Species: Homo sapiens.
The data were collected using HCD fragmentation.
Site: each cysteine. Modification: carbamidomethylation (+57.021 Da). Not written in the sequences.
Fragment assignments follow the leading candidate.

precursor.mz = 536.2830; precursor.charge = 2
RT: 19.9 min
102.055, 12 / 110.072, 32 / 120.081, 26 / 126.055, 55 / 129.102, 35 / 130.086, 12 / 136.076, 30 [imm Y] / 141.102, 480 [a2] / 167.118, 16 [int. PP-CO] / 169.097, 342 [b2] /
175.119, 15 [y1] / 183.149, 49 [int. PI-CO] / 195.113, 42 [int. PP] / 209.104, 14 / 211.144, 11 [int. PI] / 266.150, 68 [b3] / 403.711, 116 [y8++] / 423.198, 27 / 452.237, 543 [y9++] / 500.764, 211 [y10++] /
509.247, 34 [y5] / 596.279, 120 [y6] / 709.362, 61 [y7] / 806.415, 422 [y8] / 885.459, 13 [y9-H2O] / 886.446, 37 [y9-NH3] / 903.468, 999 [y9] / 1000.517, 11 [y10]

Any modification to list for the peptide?
The answer is no.

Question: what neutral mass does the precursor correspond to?
1070.551 Da, from (m/z − 1.00728) × 2.

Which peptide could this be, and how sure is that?
APPPISGGGYR (99%)

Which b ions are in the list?
b2 and b3.